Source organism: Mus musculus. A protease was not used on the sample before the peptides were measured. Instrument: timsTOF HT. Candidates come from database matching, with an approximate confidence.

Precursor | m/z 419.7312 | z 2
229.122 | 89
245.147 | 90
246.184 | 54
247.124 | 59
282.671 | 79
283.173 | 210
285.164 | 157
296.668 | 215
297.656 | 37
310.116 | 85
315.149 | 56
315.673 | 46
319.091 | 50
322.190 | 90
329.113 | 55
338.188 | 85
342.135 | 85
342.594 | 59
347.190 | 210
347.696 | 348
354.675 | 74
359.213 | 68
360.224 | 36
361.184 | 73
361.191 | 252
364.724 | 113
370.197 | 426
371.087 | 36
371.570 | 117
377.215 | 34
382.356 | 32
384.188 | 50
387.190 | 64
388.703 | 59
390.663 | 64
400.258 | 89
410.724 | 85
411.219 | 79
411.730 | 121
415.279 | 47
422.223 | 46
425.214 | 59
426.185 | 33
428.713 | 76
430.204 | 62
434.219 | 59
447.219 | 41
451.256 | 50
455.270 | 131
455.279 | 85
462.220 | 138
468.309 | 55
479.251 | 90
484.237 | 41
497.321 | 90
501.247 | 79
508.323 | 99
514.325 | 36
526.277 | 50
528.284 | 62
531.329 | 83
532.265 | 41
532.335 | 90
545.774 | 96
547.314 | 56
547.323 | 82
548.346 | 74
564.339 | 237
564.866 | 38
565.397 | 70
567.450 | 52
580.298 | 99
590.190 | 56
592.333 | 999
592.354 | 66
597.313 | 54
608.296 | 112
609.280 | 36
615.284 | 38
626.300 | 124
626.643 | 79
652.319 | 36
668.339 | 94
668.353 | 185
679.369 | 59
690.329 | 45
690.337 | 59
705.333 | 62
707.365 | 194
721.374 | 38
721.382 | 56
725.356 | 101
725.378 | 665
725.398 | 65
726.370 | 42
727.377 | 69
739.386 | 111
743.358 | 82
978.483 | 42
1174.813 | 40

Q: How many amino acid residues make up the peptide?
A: Length: 8 residues.

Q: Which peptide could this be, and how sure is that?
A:
- LGARGHEV: 99%

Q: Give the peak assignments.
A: {"y2 +EV": 247.124, "y3 +H": 384.188, "y5 +RG": 597.313, "y6 +A": 668.353, "y7 +G": 725.378, "b5": 455.270, "b6 +H": 592.333, "b6^2": 296.668, "b7 +E": 721.374, "b7^2": 361.191, "y2-18": 229.122, "y7-18": 707.365, "y7-17^2": 354.675, "a6": 564.339, "precursor-18^2": 410.724, "precursor-17^2": 411.219, "internal ARGH": 422.223}

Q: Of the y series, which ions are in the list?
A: y2, y3, y5, y6 and y7.